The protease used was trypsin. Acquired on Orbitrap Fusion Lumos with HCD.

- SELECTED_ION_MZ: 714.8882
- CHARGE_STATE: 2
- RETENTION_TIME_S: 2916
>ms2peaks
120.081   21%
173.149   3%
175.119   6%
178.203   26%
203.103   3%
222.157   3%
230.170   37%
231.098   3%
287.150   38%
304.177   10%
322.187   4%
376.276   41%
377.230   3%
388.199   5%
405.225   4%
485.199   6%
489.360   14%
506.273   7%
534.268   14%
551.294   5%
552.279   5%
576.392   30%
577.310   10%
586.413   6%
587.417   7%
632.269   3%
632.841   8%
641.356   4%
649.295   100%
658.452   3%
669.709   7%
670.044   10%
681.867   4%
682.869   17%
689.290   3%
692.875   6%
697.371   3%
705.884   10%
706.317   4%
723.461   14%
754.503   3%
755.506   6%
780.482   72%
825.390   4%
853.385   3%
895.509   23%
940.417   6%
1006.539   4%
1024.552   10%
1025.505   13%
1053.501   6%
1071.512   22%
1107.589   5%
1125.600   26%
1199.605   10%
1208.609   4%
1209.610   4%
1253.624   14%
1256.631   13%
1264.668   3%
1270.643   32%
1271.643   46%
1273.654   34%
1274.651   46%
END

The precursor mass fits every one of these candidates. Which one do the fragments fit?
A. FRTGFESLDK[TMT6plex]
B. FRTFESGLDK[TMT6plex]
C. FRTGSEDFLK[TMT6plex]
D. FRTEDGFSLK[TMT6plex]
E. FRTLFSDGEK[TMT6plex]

Result: D, FRTEDGFSLK[TMT6plex].

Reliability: 0.99
Interpreted peaks: 376.276 -> y1 | 489.360 -> y2 | 576.392 -> y3 | 723.461 -> y4 | 780.482 -> y5 | 895.509 -> y6 | 1024.552 -> y7 | 1125.600 -> y8 | 641.356 -> y9++ | 304.177 -> b2 | 405.225 -> b3 | 534.268 -> b4 | 649.295 -> b5 | 706.317 -> b6 | 853.385 -> b7 | 940.417 -> b8 | 1053.501 -> b9 | 1006.539 -> y7-H2O | 1107.589 -> y8-H2O | 1264.668 -> y9-NH3 | 632.841 -> y9-NH3++ | 287.150 -> b2-NH3 | 388.199 -> b3-NH3 | 632.269 -> b5-NH3 | 689.290 -> b6-NH3 | 377.230 -> a3 | 506.273 -> a4 | 825.390 -> a7 | 1025.505 -> a9 | 705.884 -> precursor-H2O++ | 203.103 -> int TE-CO | 231.098 -> int TE | 120.081 -> imm(F) | 230.170 -> tag ion